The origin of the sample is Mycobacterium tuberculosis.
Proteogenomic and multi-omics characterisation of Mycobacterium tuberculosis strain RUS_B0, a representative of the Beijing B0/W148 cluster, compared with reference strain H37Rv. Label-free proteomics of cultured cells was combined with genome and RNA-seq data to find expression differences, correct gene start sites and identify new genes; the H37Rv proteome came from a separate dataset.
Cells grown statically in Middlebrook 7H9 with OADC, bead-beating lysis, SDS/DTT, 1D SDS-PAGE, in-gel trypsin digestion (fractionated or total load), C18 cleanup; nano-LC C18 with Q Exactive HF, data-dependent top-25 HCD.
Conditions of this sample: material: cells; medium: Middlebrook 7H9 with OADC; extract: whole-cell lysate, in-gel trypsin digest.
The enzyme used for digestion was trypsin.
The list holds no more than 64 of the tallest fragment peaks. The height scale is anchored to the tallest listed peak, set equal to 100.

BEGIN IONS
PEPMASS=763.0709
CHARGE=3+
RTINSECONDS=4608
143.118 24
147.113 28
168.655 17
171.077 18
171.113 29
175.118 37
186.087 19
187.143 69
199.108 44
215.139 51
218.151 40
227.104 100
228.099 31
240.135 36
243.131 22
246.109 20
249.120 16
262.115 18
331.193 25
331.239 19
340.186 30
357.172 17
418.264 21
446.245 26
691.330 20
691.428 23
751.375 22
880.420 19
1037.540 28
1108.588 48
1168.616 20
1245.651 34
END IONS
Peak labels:
147.113: y_1 +K
218.151: y_2 +A
331.239: y_3 +L
418.264: y_4 +S
1037.540: y_9
1108.588: y_10 +A
1245.651: y_11 +H
446.245: y_8-NH3++
240.135: b_3-H2O
340.186: int. IPE
Best hit: GSIPELFNALHAEITFESLAK
Probability: 90%
Other candidates: nothing close
Mods: none; Elemental formula: C105H163N25O32; Monoisotopic mass: 2286.1896 Da; Precursor mass error: +0.6 ppm; Bond coverage: 7 of 20; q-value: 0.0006